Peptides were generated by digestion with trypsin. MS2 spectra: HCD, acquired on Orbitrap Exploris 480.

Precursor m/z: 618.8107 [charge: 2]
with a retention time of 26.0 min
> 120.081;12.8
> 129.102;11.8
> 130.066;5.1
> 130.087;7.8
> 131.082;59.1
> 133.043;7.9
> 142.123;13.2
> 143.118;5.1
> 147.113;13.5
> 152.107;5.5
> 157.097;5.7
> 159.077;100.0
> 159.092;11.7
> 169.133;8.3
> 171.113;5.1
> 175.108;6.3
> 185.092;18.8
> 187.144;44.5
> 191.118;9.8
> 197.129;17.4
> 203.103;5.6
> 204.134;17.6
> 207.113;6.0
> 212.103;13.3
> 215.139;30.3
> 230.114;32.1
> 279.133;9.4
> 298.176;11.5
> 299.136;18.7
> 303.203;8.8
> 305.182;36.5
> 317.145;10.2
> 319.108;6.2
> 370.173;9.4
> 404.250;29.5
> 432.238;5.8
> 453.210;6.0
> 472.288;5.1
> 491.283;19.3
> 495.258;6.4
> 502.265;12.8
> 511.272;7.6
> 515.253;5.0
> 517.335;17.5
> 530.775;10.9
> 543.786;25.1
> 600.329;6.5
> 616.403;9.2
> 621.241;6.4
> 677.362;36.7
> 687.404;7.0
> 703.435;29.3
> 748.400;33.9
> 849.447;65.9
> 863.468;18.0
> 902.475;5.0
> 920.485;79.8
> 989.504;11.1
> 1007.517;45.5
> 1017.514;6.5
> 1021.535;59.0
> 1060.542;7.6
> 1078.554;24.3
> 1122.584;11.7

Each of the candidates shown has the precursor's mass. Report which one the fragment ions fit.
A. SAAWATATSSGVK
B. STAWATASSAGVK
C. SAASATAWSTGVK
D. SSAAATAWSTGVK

C (SAASATAWSTGVK). Matched b and y ions: 6 for A, 2 for B, 13 for C and 9 for D.

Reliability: 90%
What each peak is:
- y1-H2O+, 129.102
- y1-NH3+, 130.087
- a2+, 131.082
- y1+, 147.113
- internal-GV, 157.097
- b2+, 159.077
- Imm-W, 159.092
- b3-H2O+, 212.103
- b3+, 230.114
- b4-H2O+, 299.136
- y3+, 303.203
- b4+, 317.145
- b5-H2O+, 370.173
- y4+, 404.250
- y5+, 491.283
- y10-H2O++, 495.258
- y11-H2O++, 530.775
- y6+, 677.362
- y7+, 748.400
- y8+, 849.447
- y9-H2O+, 902.475
- y9+, 920.485
- y10-H2O+, 989.504
- y10+, 1007.517
- y11-H2O+, 1060.542
- y11+, 1078.554